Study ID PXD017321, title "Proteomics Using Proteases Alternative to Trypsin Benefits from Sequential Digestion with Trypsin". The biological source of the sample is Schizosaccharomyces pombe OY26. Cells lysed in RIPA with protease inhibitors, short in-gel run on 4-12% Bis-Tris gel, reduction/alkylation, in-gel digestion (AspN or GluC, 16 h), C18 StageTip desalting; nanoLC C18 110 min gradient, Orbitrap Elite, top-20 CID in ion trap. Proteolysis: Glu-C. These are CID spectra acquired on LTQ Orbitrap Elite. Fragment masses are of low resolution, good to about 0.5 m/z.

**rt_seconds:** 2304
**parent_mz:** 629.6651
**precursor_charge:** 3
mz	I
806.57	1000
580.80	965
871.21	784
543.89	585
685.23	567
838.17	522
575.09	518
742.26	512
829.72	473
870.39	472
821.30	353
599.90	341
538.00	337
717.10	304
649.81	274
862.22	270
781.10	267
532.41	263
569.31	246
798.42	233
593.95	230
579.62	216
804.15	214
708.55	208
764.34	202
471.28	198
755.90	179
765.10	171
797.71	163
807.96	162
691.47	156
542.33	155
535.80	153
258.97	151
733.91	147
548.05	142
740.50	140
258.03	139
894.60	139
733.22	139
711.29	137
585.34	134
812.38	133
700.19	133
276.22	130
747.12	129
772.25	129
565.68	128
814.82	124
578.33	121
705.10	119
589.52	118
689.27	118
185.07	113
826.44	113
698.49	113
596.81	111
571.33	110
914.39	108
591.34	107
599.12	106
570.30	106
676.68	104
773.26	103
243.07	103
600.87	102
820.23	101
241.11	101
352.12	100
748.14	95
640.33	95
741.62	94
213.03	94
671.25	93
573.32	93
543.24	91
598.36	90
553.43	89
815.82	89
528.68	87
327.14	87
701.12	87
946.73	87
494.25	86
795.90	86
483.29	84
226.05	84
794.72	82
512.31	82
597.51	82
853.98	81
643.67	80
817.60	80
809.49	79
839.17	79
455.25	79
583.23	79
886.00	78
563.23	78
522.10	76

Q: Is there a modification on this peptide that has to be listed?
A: No.

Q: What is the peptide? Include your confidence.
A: VLNKGVSKDEKVANEQE
Match probability: 0.99

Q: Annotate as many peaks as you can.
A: 213.03 b2, 276.22 y2, 327.14 b3, 455.25 b4, 471.28 b9^2, 512.31 b5, 522.10 y9-18^2, 535.80 b10^2, 538.00 b15^3, 580.80 b16^3, 599.90 b11^2, 685.23 b13^2, 689.27 y6, 698.49 b7, 717.10 y13^2, 742.26 b14^2, 781.10 y14^2, 806.57 b15^2, 809.49 b8-17, 817.60 y7, 826.44 b8, 838.17 y15^2, 870.39 b16^2, 894.60 y16^2

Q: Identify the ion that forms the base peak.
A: At m/z 806.57 the ion is b15^2, which denotes the first 15 residues (VLNKGVSKDEKVANE), charge 2+.